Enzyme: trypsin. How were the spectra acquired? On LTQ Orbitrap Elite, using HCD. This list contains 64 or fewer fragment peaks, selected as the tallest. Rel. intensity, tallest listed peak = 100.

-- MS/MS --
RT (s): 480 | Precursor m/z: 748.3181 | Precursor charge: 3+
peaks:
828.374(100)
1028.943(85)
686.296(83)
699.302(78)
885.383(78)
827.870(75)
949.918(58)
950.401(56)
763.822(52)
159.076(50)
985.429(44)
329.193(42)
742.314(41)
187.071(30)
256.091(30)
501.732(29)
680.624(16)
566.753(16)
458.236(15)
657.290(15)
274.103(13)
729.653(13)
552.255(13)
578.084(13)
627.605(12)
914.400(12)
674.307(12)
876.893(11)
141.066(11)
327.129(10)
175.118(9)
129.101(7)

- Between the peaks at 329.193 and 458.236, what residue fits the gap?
  A gap of 129.043 fits glutamate (E), residue mass 129.043.

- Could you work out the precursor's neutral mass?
  Mass (neutral) 2241.932 Da, computed as (m/z − 1.00728) × 3.

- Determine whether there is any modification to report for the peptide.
  The answer is no.

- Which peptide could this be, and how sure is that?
  GESAEDKEHEEGRDSEEGPR
Reliability: 99%

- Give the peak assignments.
  828.37 y14^2 iso1
1028.94 y18^2
686.30 y18^3
699.30 y12^2
885.38 y15^2
827.87 y14^2
949.92 y16^2
763.82 y13^2
159.08 a2
985.43 y17^2
329.19 y3
742.31 precursor-H2O^3
187.07 b2
256.09 b3-H2O
501.73 y9^2
458.24 y4
657.29 y6-NH3
274.10 b3
674.31 y6
327.13 b4-H2O
175.12 y1